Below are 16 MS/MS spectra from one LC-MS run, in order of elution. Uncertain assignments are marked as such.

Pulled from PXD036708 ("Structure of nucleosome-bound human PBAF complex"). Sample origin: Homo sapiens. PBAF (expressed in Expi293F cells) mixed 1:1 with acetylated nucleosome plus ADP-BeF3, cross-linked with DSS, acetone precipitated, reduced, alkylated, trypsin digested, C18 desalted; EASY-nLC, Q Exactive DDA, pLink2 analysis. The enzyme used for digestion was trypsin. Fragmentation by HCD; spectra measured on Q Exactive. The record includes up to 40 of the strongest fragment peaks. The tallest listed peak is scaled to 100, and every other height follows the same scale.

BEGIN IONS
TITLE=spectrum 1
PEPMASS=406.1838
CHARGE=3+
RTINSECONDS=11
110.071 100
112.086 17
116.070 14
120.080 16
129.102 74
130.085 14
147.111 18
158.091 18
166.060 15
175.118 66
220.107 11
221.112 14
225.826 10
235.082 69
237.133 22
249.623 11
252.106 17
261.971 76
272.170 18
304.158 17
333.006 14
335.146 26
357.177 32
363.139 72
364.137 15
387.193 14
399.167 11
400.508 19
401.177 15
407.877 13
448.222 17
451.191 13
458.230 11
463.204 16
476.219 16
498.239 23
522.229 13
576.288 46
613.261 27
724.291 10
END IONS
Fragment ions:
* 110.071 = imm(H)
* 363.139 = b3
* 235.082 = b2
* 175.118 = y1
* 357.177 = int(LQD)
* 613.261 = y5
* 335.146 = a3
* 498.239 = y4
* 400.508 = prec-NH3+++
* 158.091 = y1-NH3
* 304.158 = y2
* 112.086 = imm(R-NH3)
* 476.219 = b4
* 221.112 = y3++
* 249.623 = y4++
* 724.291 = y6-NH3
Best match: HN(-17.03)QLQDGHER, 0.40; alternatively HNQ(-17.03)LQDGHER, 0.35
Observed mass: 1215.530 Da

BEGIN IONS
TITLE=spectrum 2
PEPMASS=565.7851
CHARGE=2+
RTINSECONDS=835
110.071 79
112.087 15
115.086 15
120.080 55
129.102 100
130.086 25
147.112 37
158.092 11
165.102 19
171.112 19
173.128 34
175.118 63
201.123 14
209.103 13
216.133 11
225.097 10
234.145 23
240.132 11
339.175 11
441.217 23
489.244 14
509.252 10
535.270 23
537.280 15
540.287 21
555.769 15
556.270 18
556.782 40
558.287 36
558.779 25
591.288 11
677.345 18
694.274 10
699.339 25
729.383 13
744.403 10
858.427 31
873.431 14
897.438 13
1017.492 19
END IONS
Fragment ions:
* 110.071 = imm(H)
* 175.118 = y1
* 556.782 = prec-H2O++
* 441.217 = y3
* 540.287 = y4
* 677.345 = y5
* 112.087 = imm(R-NH3)
* 158.092 = y1-NH3
* 339.175 = y5++
* 591.288 = b6
Best match: (-18.01)-EATGLHVHER, 0.25
Observed mass: 1129.556 Da

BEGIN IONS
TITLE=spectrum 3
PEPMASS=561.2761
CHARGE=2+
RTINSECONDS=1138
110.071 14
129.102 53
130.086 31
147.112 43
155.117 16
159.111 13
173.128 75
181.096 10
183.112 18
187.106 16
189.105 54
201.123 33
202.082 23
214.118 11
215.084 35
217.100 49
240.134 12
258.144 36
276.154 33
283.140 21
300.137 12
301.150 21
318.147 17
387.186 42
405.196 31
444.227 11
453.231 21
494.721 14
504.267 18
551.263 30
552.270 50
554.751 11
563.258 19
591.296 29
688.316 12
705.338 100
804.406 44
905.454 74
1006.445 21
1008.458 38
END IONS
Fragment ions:
* 705.338 = y6
* 173.128 = int(TV-CO)
* 905.454 = y8
* 189.105 = a2
* 129.102 = y1-H2O
* 552.270 = prec-H2O++
* 217.100 = b2
* 804.406 = y7
* 147.112 = y1
* 387.186 = y3-H2O
* 1008.458 = y9
* 258.144 = y2-H2O
* 276.154 = y2
* 201.123 = int(TV)
* 130.086 = y1-NH3
* 405.196 = y3
* 591.296 = y5
* 202.082 = int(NS)
* 453.231 = y8++
* 283.140 = int(VNS-H2O)
* 301.150 = int(VNS)
* 183.112 = int(TV-H2O)
* 504.267 = y4
* 318.147 = b3
* 187.106 = int(SV)
* 159.111 = int(SV-CO)
* 688.316 = y6-NH3
* 300.137 = b3-H2O
* 214.118 = int(VN)
* 444.227 = y8-H2O++
Best match: LCTVNSVEEK, 0.99
PTMs: none | Theoretical neutral mass: 1120.5434 Da | Intensity explained: 85% | Observed mass: 1120.538 Da

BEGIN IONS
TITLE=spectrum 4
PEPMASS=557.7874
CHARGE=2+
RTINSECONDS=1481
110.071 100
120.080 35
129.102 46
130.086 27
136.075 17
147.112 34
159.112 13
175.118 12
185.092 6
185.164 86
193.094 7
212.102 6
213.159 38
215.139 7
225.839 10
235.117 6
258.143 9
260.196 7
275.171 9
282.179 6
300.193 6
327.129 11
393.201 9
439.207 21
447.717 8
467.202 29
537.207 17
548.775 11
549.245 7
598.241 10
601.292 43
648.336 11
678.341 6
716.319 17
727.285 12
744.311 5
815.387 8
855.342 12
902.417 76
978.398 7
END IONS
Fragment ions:
* 185.164 = a2
* 902.417 = y8
* 129.102 = y1-H2O
* 601.292 = y5
* 213.159 = b2
* 147.112 = y1
* 130.086 = y1-NH3
* 716.319 = y6
* 327.129 = int(DPN)
* 258.143 = y2-NH3
* 275.171 = y2
* 815.387 = y7
* 300.193 = b3
* 282.179 = b3-H2O
* 212.102 = int(PN)
Best match: VISVDPNDQK, 0.99
PTMs: none | Theoretical neutral mass: 1113.5666 Da | Intensity explained: 53% | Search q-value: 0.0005 | Observed mass: 1113.560 Da

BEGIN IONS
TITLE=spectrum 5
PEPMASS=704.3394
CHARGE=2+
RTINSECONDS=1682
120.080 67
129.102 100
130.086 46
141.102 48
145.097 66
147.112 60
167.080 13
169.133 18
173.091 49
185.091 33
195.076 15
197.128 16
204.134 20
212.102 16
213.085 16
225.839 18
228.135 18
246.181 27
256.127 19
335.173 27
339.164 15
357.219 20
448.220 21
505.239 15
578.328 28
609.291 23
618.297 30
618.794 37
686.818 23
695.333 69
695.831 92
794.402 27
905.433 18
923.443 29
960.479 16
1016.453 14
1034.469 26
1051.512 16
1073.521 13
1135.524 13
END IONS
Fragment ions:
* 129.102 = y1-H2O
* 695.831 = prec-NH3++
* 695.333 = prec-H2O++
* 120.080 = imm(F)
* 145.097 = a2
* 147.112 = y1
* 173.091 = b2
* 130.086 = y1-NH3
* 618.794 = y11++ M+1
* 185.091 = int(T(-18.01)T)
* 618.297 = y11++
* 923.443 = y8
* 578.328 = y5
* 246.181 = y2
* 794.402 = y7
* 1034.469 = y9-NH3
* 609.291 = y11-H2O++
* 256.127 = b3
* 228.135 = a3
* 905.433 = y8-H2O
* 1051.512 = y9
* 339.164 = b4-H2O
* 1135.524 = y10-NH3
* 167.080 = int(T(-18.01)T-H2O)
Best match: TAT(-18.01)TQETDGFQVK, 0.55; alternatively TATT(-18.01)QETDGFQVK, 0.35
Species: Homo sapiens | Observed mass: 1406.664 Da

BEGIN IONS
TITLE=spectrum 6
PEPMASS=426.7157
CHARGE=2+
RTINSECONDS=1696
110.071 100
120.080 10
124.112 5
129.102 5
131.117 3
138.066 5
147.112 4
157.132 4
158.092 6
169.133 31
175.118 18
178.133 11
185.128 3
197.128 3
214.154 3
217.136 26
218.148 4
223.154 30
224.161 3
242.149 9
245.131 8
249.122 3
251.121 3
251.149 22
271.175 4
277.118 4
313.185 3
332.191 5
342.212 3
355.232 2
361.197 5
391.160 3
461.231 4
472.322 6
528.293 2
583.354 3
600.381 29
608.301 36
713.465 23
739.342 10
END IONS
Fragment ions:
* 608.301 = y5
* 217.136 = a2
* 739.342 = y6
* 120.080 = imm(F)
* 245.131 = b2
* 129.102 = y1-H2O
* 332.191 = y3
* 461.231 = y4
* 147.112 = y1
* 218.148 = y2
* 391.160 = int(FEN)
Best match: LMFENAK, 0.99
PTMs: none | Theoretical neutral mass: 851.4211 Da | Intensity explained: 25% | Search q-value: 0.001 | Species: Homo sapiens | Observed mass: 851.417 Da

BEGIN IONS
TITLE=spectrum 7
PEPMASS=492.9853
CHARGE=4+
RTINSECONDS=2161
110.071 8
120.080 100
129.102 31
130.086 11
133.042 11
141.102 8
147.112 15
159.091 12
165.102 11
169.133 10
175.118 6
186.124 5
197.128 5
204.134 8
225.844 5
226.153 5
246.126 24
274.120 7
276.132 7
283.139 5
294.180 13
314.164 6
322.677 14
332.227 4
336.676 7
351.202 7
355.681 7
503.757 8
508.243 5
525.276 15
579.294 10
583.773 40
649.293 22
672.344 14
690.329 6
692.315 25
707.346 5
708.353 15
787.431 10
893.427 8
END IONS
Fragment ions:
* 120.080 = imm(F)
* 583.773 = y8++
* 129.102 = y1-H2O
* 246.126 = int(C(+57.02)L-CO)
* 649.293 = y9++
* 525.276 = b5
* 147.112 = y1
* 672.344 = b6
* 159.091 = imm(W)
* 133.042 = imm(C(cam))
* 130.086 = y1-NH3
* 579.294 = y4
* 893.427 = y6
* 503.757 = y7++
* 336.676 = b6++
* 274.120 = int(C(+57.02)L)
* 707.346 = y5
* 226.153 = b2
* 283.139 = int(PGQ)
* 332.227 = y2
Best match: KPGQNFMC(+57.02)LWQSC(+57.02)K(+57.02)K, 0.70
Observed mass: 1967.912 Da

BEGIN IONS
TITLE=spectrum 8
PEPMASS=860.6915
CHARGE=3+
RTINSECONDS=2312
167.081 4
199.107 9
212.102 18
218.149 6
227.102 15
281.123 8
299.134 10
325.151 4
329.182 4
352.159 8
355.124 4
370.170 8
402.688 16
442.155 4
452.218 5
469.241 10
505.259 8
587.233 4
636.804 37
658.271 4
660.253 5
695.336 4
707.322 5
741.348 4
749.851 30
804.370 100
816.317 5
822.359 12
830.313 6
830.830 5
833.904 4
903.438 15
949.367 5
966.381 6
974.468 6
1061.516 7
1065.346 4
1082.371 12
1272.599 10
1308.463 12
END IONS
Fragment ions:
* 804.370 = y8
* 636.804 = y13++
* 749.851 = y15++
* 212.102 = int(PN)
* 402.688 = y8++
* 903.438 = y9
* 227.102 = int(PE)
* 1082.371 = b10
* 1308.463 = b12
* 1272.599 = y13
* 299.134 = int(PNS)
* 469.241 = int(PNSAV)
* 199.107 = int(PE-CO)
* 281.123 = int(PNS-H2O)
* 505.259 = y5
* 370.170 = int(PNSA)
* 1061.516 = y11
* 974.468 = y10
* 218.149 = y2
* 707.322 = y7
* 452.218 = y9++
* 660.253 = b6
* 442.155 = b4-NH3
* 355.124 = b3-NH3
* 1065.346 = b10-NH3
* 833.904 = y17++
* 329.182 = y3-H2O
Best match: QENSSNSS(+79.97)PAPEPNSAVPSDGTEAK, 0.65; alternatively QENSSNS(+79.97)SPAPEPNSAVPSDGTEAK, 0.20
Species: Homo sapiens | Observed mass: 2579.053 Da

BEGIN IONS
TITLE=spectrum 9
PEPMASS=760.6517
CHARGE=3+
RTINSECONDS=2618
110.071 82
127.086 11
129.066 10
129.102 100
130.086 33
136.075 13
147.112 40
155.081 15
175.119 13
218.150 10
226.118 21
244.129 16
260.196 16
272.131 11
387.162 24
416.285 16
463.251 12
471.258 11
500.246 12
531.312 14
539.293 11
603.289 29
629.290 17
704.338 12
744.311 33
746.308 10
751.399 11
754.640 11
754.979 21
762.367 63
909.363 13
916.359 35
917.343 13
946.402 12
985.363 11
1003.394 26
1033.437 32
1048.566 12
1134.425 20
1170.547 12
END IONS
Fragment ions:
* 129.102 = y1-H2O
* 147.112 = y1
* 916.359 = b8
* 130.086 = y1-NH3
* 744.311 = b6
* 1033.437 = y11
* 1003.394 = b9
* 387.162 = b3
* 754.979 = prec-NH3+++
* 1134.425 = b10
* 629.290 = b5
* 909.363 = b17++
* 946.402 = y10
* 463.251 = y5
* 500.246 = b4
* 754.640 = prec-H2O+++
* 272.131 = b2
* 218.150 = y2
Best match: RDDIEDGDSMISSATSDTGSAK with a sodium ion in place of a proton (+21.982 Da); the site is not settled, 0.90
Species: Homo sapiens | Observed mass: 2278.933 Da

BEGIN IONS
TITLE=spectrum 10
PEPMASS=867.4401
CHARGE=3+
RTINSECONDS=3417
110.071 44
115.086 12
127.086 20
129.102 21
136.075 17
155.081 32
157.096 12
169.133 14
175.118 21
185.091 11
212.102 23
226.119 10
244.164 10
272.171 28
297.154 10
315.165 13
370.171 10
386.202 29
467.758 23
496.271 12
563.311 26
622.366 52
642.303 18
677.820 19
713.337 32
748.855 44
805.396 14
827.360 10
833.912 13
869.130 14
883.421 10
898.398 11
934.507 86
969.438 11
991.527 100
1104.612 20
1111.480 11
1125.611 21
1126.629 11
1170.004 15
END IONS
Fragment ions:
* 991.527 = y11
* 934.507 = y10
* 622.366 = y6
* 155.081 = int(GP)
* 386.202 = b4
* 467.758 = y10++
* 212.102 = int(GPG)
* 175.118 = y1
* 127.086 = int(GP-CO)
* 1104.612 = y12
* 315.165 = b3
* 496.271 = y11++
* 157.096 = int(PS-CO)
* 185.091 = int(PS)
* 883.421 = b11
* 370.171 = int(PSGGA)
* 297.154 = b3-H2O
Best match: QSVAPSGGAGASGGAGAAAALGPGGTPGPPVR, 0.90
PTMs: none | Theoretical neutral mass: 2599.3103 Da | Intensity explained: 53% | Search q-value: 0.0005 | Species: Homo sapiens | Observed mass: 2599.298 Da

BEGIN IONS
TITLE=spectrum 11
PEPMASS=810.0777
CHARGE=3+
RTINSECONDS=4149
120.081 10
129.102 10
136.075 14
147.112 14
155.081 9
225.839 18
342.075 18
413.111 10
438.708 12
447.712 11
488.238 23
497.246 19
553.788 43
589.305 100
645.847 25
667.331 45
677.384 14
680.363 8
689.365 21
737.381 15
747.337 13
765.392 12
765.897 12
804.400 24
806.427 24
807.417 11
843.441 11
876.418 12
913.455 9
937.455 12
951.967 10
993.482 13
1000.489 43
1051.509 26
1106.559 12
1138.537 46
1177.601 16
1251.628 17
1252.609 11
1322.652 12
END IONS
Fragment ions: none made
Best match: unknown
Observed mass: 2427.211 Da

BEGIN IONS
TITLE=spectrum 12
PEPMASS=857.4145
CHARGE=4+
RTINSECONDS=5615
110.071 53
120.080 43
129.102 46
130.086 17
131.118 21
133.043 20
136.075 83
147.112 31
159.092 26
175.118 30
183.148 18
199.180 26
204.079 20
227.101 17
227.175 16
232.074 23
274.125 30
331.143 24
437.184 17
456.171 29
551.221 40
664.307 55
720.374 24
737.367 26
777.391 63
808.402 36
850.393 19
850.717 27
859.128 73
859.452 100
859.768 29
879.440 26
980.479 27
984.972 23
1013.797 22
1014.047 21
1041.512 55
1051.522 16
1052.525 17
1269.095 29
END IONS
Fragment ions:
* 777.391 = y6
* 1041.512 = b17++
* 664.307 = y5
* 120.080 = imm(F)
* 551.221 = y4
* 175.118 = y1
* 456.171 = int(PEND)
* 1269.095 = b21++
* 331.143 = b3
* 232.074 = b2
* 984.972 = b16++
* 204.079 = a2
* 133.043 = a1
Best match: C(+57.02)AVLSFK(+57.02)DFLSC(+57.02)RPTEIPENDILLC(+57.02)ESR, 0.25; alternatively C(+57.02)AVLSFKDFLSC(+57.02)RPTE(+57.02)IPENDILLC(+57.02)ESR, 0.05; alternatively C(+57.02)AVLSFKD(+57.02)FLSC(+57.02)RPTEIPENDILLC(+57.02)ESR, 0.05
Observed mass: 3425.629 Da

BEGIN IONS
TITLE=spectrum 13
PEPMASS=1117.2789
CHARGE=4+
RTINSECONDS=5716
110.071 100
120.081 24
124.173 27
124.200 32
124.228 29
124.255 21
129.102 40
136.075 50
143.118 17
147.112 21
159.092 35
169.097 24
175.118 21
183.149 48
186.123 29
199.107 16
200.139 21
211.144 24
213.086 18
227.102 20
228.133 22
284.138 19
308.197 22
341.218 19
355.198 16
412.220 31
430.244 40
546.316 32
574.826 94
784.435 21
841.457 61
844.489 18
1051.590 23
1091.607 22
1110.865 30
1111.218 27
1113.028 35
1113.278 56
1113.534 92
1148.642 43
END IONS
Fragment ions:
* 110.071 = imm(H)
* 574.826 = y9++
* 1113.534 = prec-NH3++++ M+2
* 841.457 = y6
* 1113.278 = prec-NH3++++ M+1
* 136.075 = imm(Y)
* 183.149 = int(PI-CO)
* 1148.642 = y9
* 430.244 = y3
* 129.102 = y1-H2O
* 1113.028 = prec-NH3++++
* 159.092 = imm(W)
* 412.220 = int(PEK(+57.02))
* 120.081 = imm(F)
* 211.144 = int(PI)
* 1051.590 = y8
* 228.133 = b2
* 308.197 = int(PPI)
* 200.139 = a2
* 147.112 = y1
* 227.102 = int(PE)
* 284.138 = int(PW)
* 341.218 = b3
* 213.086 = int(PD)
* 199.107 = int(PE-CO)
Best match: QVLVHWGFYPDSYDTWVHSNDVDAEIEDPPIPEK(+57.02)PWK, 0.30; alternatively QVLVHWGFYPDSYDTWVHSNDVDAEIEDPPIPE(+57.02)KPWK, 0.10
Observed mass: 4465.086 Da

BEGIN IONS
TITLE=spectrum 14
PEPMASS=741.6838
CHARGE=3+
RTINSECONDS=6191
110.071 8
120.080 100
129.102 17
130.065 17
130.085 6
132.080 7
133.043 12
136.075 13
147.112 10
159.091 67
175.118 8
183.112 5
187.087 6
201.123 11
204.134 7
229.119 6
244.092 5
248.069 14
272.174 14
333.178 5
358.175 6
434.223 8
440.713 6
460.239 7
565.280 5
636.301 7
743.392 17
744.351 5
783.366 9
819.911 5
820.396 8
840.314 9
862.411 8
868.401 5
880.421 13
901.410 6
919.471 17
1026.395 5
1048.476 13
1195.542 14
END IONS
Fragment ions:
* 120.080 = imm(F)
* 129.102 = y1-H2O
* 919.471 = y8
* 133.043 = imm(C(cam))
* 201.123 = a2
* 147.112 = y1
* 460.239 = y8++
* 204.134 = y2
* 229.119 = b2
* 130.085 = y1-NH3
* 358.175 = b3-H2O
Best match: EVFLSNLEET(-18.01)C(+57.02)PMTC(+57.02)ILGK, 0.15; alternatively EVFLS(-18.01)NLEETC(+57.02)PMTC(+57.02)ILGK, 0.10; alternatively EVFLSNLE(-18.01)ETC(+57.02)PMTC(+57.02)ILGK, 0.05; alternatively EVFLSNLEE(-18.01)TC(+57.02)PMTC(+57.02)ILGK, 0.05
Observed mass: 2222.030 Da

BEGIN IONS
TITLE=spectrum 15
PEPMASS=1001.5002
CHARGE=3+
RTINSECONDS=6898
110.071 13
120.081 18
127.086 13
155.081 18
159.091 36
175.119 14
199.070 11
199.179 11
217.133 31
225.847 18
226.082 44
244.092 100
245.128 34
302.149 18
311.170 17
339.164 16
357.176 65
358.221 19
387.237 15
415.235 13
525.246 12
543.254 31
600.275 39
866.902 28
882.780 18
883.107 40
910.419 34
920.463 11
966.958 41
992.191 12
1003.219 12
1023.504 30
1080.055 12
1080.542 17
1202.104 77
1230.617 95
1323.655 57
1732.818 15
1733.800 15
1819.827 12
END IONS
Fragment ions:
* 244.092 = b2
* 1230.617 = y21++
* 1202.104 = y20++
* 357.176 = b3
* 1323.655 = y22++
* 226.082 = b2-H2O
* 966.958 = y16++
* 600.275 = b5
* 159.091 = imm(W)
* 245.128 = int(PF)
* 910.419 = y15++
* 217.133 = int(PF-CO)
* 543.254 = b4
* 1023.504 = y17++
* 866.902 = y14++
* 120.081 = imm(F)
* 302.149 = int(GPF)
* 155.081 = int(GP)
* 339.164 = b3-H2O
* 175.119 = y1
* 127.086 = int(GP-CO)
* 110.071 = imm(H)
* 415.235 = int(GPFL)
* 525.246 = b4-H2O
* 1819.827 = y15
* 1080.055 = y18++
* 920.463 = y23+++
Best match: ENIWGPFLIISPASTLNNW(+31.99)HQEFTR, 0.30
Observed mass: 3001.479 Da

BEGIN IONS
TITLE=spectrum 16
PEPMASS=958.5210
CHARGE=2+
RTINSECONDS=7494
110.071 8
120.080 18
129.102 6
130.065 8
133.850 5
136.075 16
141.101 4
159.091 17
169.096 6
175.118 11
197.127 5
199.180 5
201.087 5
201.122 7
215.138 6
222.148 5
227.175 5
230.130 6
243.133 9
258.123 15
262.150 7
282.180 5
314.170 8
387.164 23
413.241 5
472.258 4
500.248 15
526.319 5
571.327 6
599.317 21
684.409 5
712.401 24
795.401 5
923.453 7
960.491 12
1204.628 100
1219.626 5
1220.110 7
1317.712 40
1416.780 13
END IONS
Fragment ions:
* 1204.628 = y11
* 1317.712 = y12
* 712.401 = b6
* 387.164 = b3
* 599.317 = b5
* 159.091 = imm(W)
* 136.075 = imm(Y)
* 258.123 = b2
* 500.248 = b4
* 1416.780 = y13
* 175.118 = y1
* 243.133 = int(EL)
* 314.170 = int(AEL)
* 262.150 = y2
* 923.453 = y8
* 215.138 = int(EL-CO)
* 230.130 = a2
* 169.096 = int(PA)
* 282.180 = int(LPA)
* 413.241 = int(AELV)
* 201.087 = int(AE)
* 795.401 = y7
* 684.409 = a6
* 141.101 = int(PA-CO)
* 472.258 = a4
Best match: WAELVLPALQYLAGESR, 0.90
PTMs: none | Theoretical neutral mass: 1915.0203 Da | Intensity explained: 78% | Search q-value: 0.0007 | Species: Homo sapiens | Observed mass: 1915.027 Da